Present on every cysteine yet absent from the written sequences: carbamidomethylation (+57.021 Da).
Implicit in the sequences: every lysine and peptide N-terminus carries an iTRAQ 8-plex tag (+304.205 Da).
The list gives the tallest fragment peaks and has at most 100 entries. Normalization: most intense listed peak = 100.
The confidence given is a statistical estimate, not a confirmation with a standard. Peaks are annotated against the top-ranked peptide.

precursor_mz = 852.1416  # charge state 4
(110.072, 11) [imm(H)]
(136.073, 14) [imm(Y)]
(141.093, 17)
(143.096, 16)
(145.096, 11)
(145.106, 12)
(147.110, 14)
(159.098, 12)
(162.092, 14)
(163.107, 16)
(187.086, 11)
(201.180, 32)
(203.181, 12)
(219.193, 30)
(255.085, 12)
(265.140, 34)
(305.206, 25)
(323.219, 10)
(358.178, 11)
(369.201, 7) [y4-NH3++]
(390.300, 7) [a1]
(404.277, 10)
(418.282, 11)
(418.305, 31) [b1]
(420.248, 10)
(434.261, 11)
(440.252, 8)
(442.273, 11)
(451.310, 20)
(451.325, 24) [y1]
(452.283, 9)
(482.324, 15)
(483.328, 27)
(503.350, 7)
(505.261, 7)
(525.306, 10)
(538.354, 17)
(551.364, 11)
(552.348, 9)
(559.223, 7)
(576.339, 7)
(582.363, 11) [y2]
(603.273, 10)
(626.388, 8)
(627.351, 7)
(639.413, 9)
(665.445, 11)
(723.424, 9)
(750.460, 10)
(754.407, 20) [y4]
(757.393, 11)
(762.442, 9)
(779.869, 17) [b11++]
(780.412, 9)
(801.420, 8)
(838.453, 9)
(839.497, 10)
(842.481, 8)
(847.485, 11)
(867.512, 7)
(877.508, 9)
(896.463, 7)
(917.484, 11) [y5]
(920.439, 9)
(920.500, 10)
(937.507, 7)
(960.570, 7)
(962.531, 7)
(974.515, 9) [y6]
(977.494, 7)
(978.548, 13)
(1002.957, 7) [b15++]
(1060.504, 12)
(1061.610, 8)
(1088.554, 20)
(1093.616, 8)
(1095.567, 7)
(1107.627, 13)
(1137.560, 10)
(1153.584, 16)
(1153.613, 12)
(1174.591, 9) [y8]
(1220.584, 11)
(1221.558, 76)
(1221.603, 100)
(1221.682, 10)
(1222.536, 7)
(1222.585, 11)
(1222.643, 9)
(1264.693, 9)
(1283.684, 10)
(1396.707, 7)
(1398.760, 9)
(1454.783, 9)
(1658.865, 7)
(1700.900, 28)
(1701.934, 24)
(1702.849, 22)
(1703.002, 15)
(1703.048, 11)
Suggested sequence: IPDCNLEHSMGPYGENIAEGYGDMK (90%)
Precursor error: -16.5 ppm
Explained intensity: 13%
Cleavages seen: 9 of 24
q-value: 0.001
Stretches of unproven order: P2-G11, P12-E15, N16-I17, A18-E19, G22-D23

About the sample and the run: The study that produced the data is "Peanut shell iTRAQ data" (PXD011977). Origin (species): Arachis hypogaea. Digestion of the proteins employed trypsin. These spectra were measured on TripleTOF 5600.